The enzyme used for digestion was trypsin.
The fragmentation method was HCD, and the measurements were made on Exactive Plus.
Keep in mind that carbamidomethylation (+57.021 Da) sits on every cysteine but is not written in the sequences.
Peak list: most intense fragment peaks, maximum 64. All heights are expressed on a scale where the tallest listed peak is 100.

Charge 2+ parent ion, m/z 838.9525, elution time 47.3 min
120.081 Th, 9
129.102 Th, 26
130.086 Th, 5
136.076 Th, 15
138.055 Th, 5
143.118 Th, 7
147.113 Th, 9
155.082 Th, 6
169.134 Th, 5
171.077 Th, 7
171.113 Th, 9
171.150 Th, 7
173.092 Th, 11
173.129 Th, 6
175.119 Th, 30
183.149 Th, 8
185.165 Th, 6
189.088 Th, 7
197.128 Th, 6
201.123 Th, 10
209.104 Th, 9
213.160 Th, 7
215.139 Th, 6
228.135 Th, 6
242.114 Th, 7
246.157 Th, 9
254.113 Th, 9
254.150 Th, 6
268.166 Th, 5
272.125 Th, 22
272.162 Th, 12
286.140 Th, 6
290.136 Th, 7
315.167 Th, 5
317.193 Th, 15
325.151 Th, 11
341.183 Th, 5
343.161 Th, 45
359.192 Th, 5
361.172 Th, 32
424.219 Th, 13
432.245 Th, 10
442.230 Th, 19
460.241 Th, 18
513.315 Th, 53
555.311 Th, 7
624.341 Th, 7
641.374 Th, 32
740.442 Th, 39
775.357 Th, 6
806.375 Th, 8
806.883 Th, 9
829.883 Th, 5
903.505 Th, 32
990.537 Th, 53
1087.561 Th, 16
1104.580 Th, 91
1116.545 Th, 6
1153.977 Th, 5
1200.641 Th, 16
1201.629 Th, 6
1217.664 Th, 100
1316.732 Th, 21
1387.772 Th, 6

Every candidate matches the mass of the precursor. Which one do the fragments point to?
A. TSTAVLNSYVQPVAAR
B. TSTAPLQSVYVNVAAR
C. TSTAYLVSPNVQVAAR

The answer is A, TSTAVLNSYVQPVAAR. How many b and y ions does each candidate match? 16 for A, 8 for B and 8 for C.

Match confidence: very high
Peak labels: 136.076 [immonium Y]; 143.118 [int(AV-CO)]; 155.082 [int(TA-H2O)]; 169.134 [int(PV-CO)]; 171.077 [b(2)-H2O]; 171.113 [int(AV)]; 173.092 [int(TA)]; 175.119 [y(1)]; 185.165 [int(VL-CO)]; 189.088 [b(2)]; 197.128 [int(PV)]; 213.160 [int(VL)]; 228.135 [int(LN)]; 246.157 [y(2)]; 254.150 [int(TAV-H2O)]; 268.166 [int(PVA)]; 272.125 [b(3)-H2O]; 272.162 [int(TAV)]; 290.136 [b(3)]; 315.167 [int(LNS)]; 317.193 [y(3)]; 343.161 [b(4)-H2O]; 359.192 [int(STAV)]; 361.172 [b(4)]; 432.245 [a(5)]; 442.230 [b(5)-H2O]; 460.241 [b(5)]; 513.315 [y(5)]; 555.311 [b(6)-H2O]; 624.341 [y(6)-NH3]; 641.374 [y(6)]; 740.442 [y(7)]; 903.505 [y(8)]; 990.537 [y(9)]; 1087.561 [y(10)-NH3]; 1104.580 [y(10)]; 1200.641 [y(11)-NH3]; 1217.664 [y(11)]; 1316.732 [y(12)]; 1387.772 [y(13)]